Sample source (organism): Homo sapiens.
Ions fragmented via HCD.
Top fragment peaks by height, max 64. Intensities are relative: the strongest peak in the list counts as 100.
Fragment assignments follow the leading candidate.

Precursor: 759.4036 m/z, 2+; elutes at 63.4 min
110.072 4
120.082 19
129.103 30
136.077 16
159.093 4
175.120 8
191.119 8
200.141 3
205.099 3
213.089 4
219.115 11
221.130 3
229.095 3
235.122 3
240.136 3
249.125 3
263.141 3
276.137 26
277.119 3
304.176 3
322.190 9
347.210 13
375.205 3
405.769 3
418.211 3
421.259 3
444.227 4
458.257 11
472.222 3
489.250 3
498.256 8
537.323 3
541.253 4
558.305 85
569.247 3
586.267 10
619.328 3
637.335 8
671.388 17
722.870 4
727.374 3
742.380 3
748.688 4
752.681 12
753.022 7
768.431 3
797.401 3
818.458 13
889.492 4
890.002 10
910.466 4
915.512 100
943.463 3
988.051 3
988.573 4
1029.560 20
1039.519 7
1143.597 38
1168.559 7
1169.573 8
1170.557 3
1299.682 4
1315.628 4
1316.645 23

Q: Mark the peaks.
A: y1 +R = 175.120, y5 = 558.305, y6 +L = 671.388, y7 +F = 818.458, y8 +P = 915.512, y8^2+ = 458.257, y9 +N = 1029.560, y10 +N = 1143.597, y12 +GV = 1299.682, b2 +AF = 219.115, b3 +G = 276.137, b4 +V = 375.205, b5 +N = 489.250, y4-NH3 = 444.227, b5-NH3 = 472.222, b6-NH3 = 586.267, a2 = 191.119, a4 = 347.210, int. FG = 205.099, int. NN = 229.095, int. FGVN = 418.211, F immonium = 120.082

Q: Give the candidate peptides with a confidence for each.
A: AFGVNNPFLPQASR 0.99

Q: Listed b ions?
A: b2, b3, b4 and b5.

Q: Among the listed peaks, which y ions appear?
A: y1, y5, y6, y7, y8, y9, y10 and y12.

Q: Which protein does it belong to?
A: N-acetylglucosamine-1-phosphotransferase subunit gamma (GNPTG, Q9UJJ9), residues 35 to 48.

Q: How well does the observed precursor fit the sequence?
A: Theory gives m/z 759.3966; the error is then +9.2 ppm.